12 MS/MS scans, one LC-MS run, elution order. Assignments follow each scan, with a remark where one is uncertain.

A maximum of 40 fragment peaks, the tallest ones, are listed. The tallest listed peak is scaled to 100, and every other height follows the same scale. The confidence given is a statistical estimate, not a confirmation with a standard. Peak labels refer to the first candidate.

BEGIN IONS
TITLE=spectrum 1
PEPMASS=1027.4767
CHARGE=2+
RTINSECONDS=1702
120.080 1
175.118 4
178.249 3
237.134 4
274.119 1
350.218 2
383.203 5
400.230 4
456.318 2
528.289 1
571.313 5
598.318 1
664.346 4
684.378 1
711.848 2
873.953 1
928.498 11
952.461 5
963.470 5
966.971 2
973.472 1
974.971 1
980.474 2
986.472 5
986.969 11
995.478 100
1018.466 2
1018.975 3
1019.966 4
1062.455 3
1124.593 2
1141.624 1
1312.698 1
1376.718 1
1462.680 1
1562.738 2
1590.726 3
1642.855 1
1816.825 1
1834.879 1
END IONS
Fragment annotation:
120.080	imm. F
175.118	y1
274.119	b3-18
383.203	y3-17
400.230	y3
528.289	y4
571.313	y10(2+)
684.378	y6
928.498	y8
995.478	prec-64(2+)
1018.466	prec-18(2+)
1018.975	prec-18(2+) isotope
1062.455	b11-64
1124.593	y10-17
1141.624	y10
1590.726	b16-64
Candidates, best first:
#1 GSFGNSSM[+15.9949]EGRPFGVQPQR (confidence 0.90)
Precursor error: -2.3 ppm | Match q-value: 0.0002 | Observed mass: 2052.939 Da

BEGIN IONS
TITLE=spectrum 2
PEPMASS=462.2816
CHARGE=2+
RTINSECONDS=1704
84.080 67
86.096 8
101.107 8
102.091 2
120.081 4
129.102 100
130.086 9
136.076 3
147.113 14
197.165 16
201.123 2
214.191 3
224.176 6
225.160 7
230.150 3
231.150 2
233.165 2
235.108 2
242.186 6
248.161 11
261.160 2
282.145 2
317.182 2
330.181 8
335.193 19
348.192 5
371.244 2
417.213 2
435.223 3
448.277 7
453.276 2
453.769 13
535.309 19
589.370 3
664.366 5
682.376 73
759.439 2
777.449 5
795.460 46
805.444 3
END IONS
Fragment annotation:
84.080	imm. K-17
86.096	imm. L/I
101.107	a1
120.081	imm. F
129.102	y1-18
130.086	y1-17
147.113	y1
201.123	int SL
214.191	a2
224.176	b2-18
225.160	b2-17
230.150	y2-18
233.165	int LF-28
235.108	int FS
242.186	b2
248.161	y2
261.160	int LF
317.182	y3-18
330.181	int LFS-18
335.193	y3
348.192	int LFS
371.244	b3-18
435.223	int FSLS
448.277	y4
453.276	prec-18(2+)
453.769	prec-17(2+)
535.309	y5
589.370	b5
664.366	y6-18
682.376	y6
759.439	b7-18
777.449	b7
795.460	y7
Candidates, best first:
#1 KLFSLSTK (confidence 0.99)
Precursor error: -0.1 ppm | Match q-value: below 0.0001 | Observed mass: 922.549 Da

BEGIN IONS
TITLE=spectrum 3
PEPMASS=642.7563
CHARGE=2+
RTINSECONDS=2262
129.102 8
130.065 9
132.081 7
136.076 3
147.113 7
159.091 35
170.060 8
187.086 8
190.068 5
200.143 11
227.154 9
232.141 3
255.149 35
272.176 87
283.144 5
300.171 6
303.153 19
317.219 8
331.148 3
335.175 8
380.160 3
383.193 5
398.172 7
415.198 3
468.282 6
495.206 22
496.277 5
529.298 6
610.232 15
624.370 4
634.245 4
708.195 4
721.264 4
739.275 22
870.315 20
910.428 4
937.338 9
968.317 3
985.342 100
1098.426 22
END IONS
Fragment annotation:
129.102	y1-18
147.113	y1
159.091	imm. W
272.176	a2
300.171	b2
335.175	y3
415.198	b3
495.206	y4
610.232	y5
634.245	prec-17(2+)
721.264	y6-18
739.275	y6
870.315	y7
968.317	y8-17
985.342	y8
1098.426	y9
Candidates, best first:
#1 WIDMEDC[+57.0215]GMK (confidence 0.99)
Precursor error: -0.3 ppm | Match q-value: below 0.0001 | Observed mass: 1283.498 Da

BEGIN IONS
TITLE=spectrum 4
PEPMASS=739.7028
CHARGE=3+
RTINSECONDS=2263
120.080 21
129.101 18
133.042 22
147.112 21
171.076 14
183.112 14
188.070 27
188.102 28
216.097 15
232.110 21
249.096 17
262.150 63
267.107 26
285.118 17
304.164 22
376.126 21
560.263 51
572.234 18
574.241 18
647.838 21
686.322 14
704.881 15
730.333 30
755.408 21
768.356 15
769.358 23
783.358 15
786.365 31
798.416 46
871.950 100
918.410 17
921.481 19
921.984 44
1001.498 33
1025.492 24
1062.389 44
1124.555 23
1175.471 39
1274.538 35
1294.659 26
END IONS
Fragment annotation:
120.080	imm. F
133.042	imm. C(cam)
188.102	a2
216.097	b2
262.150	y2
376.126	b3
647.838	y11(2+)
783.358	y6
798.416	y14(2+)
871.950	y15(2+)
921.481	y16(2+)
1001.498	y17(2+)
1025.492	y8
1124.555	y9
1294.659	y11
Candidates, best first:
#1 NTC[+57.0215]VFSTLGIVNKYDKDSR (confidence 0.99)
Precursor error: -1.4 ppm | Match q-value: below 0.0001 | Observed mass: 2216.087 Da

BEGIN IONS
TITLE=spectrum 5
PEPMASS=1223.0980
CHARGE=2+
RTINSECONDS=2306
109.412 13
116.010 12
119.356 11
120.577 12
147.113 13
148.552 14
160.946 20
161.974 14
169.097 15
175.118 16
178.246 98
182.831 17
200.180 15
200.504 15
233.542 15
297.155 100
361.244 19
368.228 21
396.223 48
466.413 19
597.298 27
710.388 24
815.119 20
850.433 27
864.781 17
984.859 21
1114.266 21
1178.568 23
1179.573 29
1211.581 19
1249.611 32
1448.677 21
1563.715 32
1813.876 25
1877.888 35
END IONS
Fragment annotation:
147.113	y1
297.155	int PAQ
361.244	y3
396.223	int PAQV
597.298	int PAQVSN
850.433	y8
1178.568	y11
1179.573	b12-17
1249.611	y12
1563.715	y15
1877.888	y18
Candidates, best first:
#1 TAPAQVSNIDAQADVNGAM[+15.9949]VDTIK (confidence 0.90)
Precursor error: -1.6 ppm | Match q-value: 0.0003 | Observed mass: 2444.181 Da

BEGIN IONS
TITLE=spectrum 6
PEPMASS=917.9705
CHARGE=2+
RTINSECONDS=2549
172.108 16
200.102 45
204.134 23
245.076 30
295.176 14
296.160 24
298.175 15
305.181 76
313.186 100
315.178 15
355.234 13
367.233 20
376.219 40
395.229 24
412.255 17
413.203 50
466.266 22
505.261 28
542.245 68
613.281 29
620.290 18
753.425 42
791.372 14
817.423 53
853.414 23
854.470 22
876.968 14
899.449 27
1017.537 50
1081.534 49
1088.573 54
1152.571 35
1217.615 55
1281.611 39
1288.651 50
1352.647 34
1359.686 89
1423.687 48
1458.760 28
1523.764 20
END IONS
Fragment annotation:
172.108	a2
200.102	b2
295.176	b3-18
296.160	b3-17
298.175	int TPV
313.186	b3
315.178	y3-64
355.234	int ALVA
395.229	b4-17
412.255	b4
466.266	b5-17
753.425	y7-64
817.423	y7
854.470	y8-64
1017.537	y9-64
1081.534	y9
1088.573	y10-64
1152.571	y10
1217.615	y11-64
1281.611	y11
1288.651	y12-64
1352.647	y12
1359.686	y13-64
1423.687	y13
1458.760	y14-64
Candidates, best first:
#1 QALVAAEAYTPVIEGM[+15.9949]R (confidence 0.65)
#2 QAIVAAEAYTPVIEGM[+15.9949]R (confidence 0.35)
The I/L forms fit the peaks equally well.
Observed mass: 1833.926 Da

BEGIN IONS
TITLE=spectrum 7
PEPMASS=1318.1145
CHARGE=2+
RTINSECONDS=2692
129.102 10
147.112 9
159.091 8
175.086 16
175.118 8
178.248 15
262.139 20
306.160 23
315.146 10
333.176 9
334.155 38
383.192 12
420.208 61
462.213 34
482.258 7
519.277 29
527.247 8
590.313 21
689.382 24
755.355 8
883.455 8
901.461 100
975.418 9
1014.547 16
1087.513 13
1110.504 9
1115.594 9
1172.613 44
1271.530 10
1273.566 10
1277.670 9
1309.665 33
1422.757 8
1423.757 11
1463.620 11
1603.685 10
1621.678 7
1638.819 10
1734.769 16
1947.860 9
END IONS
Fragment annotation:
129.102	y1-18
147.112	y1
159.091	imm. W
262.139	y2
306.160	a2
315.146	int WQ
333.176	y3
334.155	b2
383.192	int PDVA
420.208	y4
462.213	b3
482.258	int PDVAV
519.277	y5
590.313	y6
689.382	y7
883.455	y9-18
901.461	y9
1014.547	y10
1087.513	y21(2+)
1115.594	y11
1172.613	y12
1309.665	y13
1422.757	y14
1423.757	y14 isotope
1463.620	b12
1603.685	b14-18
1621.678	b14
1638.819	y16
1734.769	b15
Candidates, best first:
#1 FWQYGADETDIHGTIPDVAVSADK (confidence 0.99)
Precursor error: -3.6 ppm | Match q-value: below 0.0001 | Observed mass: 2634.214 Da

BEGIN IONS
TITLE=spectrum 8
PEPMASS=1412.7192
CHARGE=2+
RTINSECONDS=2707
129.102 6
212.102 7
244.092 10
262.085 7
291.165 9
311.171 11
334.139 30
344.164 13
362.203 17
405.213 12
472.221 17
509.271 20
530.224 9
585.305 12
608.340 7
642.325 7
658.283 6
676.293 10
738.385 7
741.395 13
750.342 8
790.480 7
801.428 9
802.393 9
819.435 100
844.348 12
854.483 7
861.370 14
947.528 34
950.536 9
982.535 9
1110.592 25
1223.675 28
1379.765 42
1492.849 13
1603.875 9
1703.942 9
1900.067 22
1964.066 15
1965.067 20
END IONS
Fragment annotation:
129.102	y1-18
212.102	int PN
244.092	int NE
291.165	y3
311.171	int PNV
334.139	b3
344.164	int PVM[+15.9949]
362.203	y4
472.221	int QPVM[+15.9949]
509.271	y5
530.224	b5-17
585.305	int PVM[+15.9949]QI
608.340	y6
642.325	int PVM[+15.9949]QIG
658.283	b6-18
676.293	b6
801.428	y8-18
819.435	y8
844.348	b8-17
861.370	b8
947.528	y9
950.536	y18-64(2+)
982.535	y18(2+)
1110.592	y10
1223.675	y11
1379.765	y13
1492.849	y14
1603.875	y15-17
1703.942	y16-64
1900.067	y18-64
1964.066	y18
1965.067	y18 isotope
Candidates, best first:
#1 FADVNEGQPVM[+15.9949]QIGVLYKPNVFAGSK (confidence 0.99)
Precursor error: -1.0 ppm | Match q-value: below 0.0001 | Observed mass: 2823.424 Da

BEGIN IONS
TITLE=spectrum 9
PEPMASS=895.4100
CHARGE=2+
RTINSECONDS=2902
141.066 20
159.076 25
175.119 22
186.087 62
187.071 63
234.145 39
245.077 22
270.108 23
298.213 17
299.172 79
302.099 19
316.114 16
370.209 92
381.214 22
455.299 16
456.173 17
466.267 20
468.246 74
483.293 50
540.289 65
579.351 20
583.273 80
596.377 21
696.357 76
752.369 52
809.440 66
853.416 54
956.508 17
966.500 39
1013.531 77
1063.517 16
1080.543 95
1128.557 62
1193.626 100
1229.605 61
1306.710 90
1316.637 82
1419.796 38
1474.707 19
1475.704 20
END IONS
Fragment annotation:
159.076	a2
187.071	b2
234.145	y2
245.077	int DE
302.099	int DEG
316.114	b3
381.214	y3
456.173	b5-18
468.246	y4
583.273	y5
696.357	y6
809.440	y7
956.508	y8
1013.531	y9
1128.557	y10
1229.605	y11
1316.637	y12
1474.707	y14
1475.704	y14 isotope
Candidates, best first:
#1 ADEGTSTDGFLLDSFSK (confidence 0.99)
Precursor error: +0.0 ppm | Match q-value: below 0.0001 | Observed mass: 1788.805 Da
Looks chimeric with: ANIAILLNITPDHLDR/2 at m/z 895.00, with y1 175.119, b2 186.087, b3 299.172, b4 370.209, b5 483.293, y4 540.289, b6 596.377, y6 752.369, y7 853.416, y8 966.500, y9 1080.543, y10 1193.626, y11 1306.710, y12 1419.796

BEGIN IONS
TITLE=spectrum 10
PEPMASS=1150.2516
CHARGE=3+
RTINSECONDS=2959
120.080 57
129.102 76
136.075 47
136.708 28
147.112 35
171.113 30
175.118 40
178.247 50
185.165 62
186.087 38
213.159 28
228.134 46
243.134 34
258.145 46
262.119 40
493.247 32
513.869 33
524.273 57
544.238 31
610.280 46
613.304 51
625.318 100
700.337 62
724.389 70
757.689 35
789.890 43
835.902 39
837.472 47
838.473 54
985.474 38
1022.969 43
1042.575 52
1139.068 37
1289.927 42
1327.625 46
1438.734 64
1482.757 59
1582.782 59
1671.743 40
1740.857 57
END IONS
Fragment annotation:
120.080	imm. F
129.102	y1-18
136.075	imm. Y
147.112	y1
171.113	int IG
185.165	a2
213.159	b2
228.134	int NI
243.134	int IE
258.145	y2-18
262.119	int FN
524.273	y4
625.318	y5
724.389	y6
789.890	b13-17(2+)
837.472	y7
1042.575	b9
1438.734	y13
1582.782	y15
1740.857	y17
Candidates, best first:
#1 VLDKETDKIEYFNIGTGSGNSTLEIVTTFEK (confidence 0.90)
Precursor error: +0.9 ppm | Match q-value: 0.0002 | Observed mass: 3447.733 Da

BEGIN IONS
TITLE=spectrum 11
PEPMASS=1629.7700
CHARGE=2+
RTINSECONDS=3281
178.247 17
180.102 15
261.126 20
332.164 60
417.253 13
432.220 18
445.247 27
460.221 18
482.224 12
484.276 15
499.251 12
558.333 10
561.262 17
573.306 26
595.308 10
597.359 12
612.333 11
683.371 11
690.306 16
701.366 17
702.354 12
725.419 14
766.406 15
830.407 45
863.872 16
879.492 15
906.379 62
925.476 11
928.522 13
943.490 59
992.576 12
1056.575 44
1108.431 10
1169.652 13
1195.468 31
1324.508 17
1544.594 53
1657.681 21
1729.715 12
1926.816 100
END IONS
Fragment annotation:
261.126	b2
332.164	b3
417.253	a4
432.220	y3
445.247	b4
460.221	int M[+15.9949]ALQ
561.262	y4
573.306	b5
690.306	y5
701.366	b7
766.406	b8-64
830.407	b8
879.492	b9-64
906.379	y7
925.476	b9-18
943.490	b9
992.576	b10-64
1056.575	b10
1108.431	y9
1169.652	b11
1195.468	y10
1324.508	y11
1544.594	y13
1657.681	y14
1926.816	y17
Candidates, best first:
#1 LM[+15.9949]ALQGAEILIYPTAIGYESSDSEEEQER (confidence 0.99)
Precursor error: -1.0 ppm | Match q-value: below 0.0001 | Observed mass: 3257.525 Da

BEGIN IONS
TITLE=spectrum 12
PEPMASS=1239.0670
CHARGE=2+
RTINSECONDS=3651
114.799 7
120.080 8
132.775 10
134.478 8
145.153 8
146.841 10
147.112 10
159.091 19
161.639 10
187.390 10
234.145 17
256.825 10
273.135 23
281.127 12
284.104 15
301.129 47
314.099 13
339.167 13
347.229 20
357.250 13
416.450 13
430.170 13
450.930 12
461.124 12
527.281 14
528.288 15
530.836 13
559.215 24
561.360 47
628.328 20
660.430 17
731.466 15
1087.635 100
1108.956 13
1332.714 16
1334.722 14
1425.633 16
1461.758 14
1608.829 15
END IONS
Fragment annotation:
120.080	imm. F
147.112	y1
159.091	imm. W
234.145	y2
273.135	a2
284.104	b2-17
301.129	b2
347.229	y3
430.170	b3
527.281	int PTSAAV
559.215	b4
561.360	y5
660.430	y6
731.466	y7
1087.635	y11
1332.714	y13
1461.758	y14
1608.829	y15
Candidates, best first:
#1 NWEEYM[+15.9949]FENMPTSAAVTLLSK (confidence 0.99)
Precursor error: -3.9 ppm | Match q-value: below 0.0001 | Observed mass: 2476.119 Da

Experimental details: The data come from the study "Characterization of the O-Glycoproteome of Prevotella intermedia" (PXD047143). Species of origin: Prevotella intermedia ATCC 25611 = DSM 20706. Prevotella intermedia was fractionated into membrane, soluble, detergent-extracted inner membrane and outer membrane vesicle samples to characterise its O-glycoproteome. Some membrane and vesicle samples were partially deglycosylated with trifluoromethanesulfonic acid. Proteins were separated by SDS-PAGE into 12 gel segments, digested and analysed by LC-MS/MS. Experimental condition: strain: ATCC 25611. Proteins were subjected to digestion with trypsin. Measured on Orbitrap Fusion Lumos.